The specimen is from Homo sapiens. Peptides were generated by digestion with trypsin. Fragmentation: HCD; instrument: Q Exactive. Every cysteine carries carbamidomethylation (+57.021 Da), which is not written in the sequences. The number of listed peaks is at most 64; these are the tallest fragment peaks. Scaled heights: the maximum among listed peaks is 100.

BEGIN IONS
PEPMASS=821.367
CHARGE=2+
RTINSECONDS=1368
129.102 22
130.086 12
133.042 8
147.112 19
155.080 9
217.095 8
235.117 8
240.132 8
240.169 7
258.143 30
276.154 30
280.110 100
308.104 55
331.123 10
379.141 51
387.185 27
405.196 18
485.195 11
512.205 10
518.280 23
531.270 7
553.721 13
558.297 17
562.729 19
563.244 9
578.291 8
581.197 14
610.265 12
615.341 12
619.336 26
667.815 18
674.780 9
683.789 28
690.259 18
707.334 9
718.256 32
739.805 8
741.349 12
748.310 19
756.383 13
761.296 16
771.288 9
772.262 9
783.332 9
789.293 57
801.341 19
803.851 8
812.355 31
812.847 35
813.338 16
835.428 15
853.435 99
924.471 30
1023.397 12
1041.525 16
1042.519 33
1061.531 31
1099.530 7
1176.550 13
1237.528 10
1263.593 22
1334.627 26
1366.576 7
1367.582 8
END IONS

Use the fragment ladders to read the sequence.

The precursor has m/z 821.367 and charge 2+, which gives a neutral mass of 1640.719 Da.

y series read C-terminus first; origin at water plus a proton (19.018):
y1 147.112: +128.094 = K
y2 276.154: +129.042 = E
y3 405.196: +129.042 = E
y4 518.280: +113.084 = L/I
y6 756.383: +238.103 = possibly H + T (order not shown)
y7 853.435: +97.052 = P
y8 924.471: +71.036 = A
y9 1061.531: +137.060 = H
y10 1176.550: +115.019 = D
y11 1263.593: +87.043 = S
y12 1334.627: +71.034 = A
How far from the last y ion to MH+? 307.10 = possibly C(+57.02) + F (order not shown)

b ions in order from the N-terminus, measured from a proton (1.007):
b2 308.104: +307.097 = possibly C(+57.02) + F (order not shown)
b3 379.141: +71.037 = A
b5 581.197: +202.056 = possibly D + S (order not shown)
b6 718.256: +137.059 = H
b7 789.293: +71.037 = A
b9 1023.397: +234.104 = possibly A + Y, or F + S, or H + P (order not shown)
b11 1237.528: +214.131 = possibly L/I + T (order not shown)
b12 1366.576: +129.048 = E
The gap from the last b ion to the whole peptide (MH+, less water) is 257.14, which corresponds to possibly E + K, or R + T (order not shown)

From b 1023.397, y 756.383 and the neutral mass: 137.05 = H
From b 1023.397, y 518.280 and the neutral mass: 101.06 = T

Result: (307.097 Da)ASDHAPHTLEEK, incomplete where a mass is shown. I and L are not distinguished.

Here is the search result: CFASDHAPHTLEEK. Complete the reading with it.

307.097 = C[+57.0215]F (calculated 307.099)
Peptide mass: 1640.725 Da (calculated).

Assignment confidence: near certain, 99%
Fragment assignments:
147.11 y1
276.15 y2
405.20 y3
518.28 y4
756.38 y6
853.44 y7
924.47 y8
1061.53 y9
531.27 y9^2+
1176.55 y10
1263.59 y11
1334.63 y12
667.82 y12^2+
741.35 y13^2+
308.10 b2
379.14 b3
581.20 b5
718.26 b6
789.29 b7
1023.40 b9
512.21 b9^2+
562.73 b10^2+
1237.53 b11
1366.58 b12
683.79 b12^2+
748.31 b13^2+
129.10 y1-18
130.09 y1-17
258.14 y2-18
387.19 y3-18
835.43 y7-18
771.29 b7-18
553.72 b10-18^2+
610.27 b11-18^2+
674.78 b12-18^2+
133.04 a1
280.11 a2
690.26 a6
761.30 a7
812.36 precursor-18^2+
812.85 precursor-17^2+
235.12 int PH
578.29 int PHTLE
707.33 int PHTLEE
1367.58 b12 isotope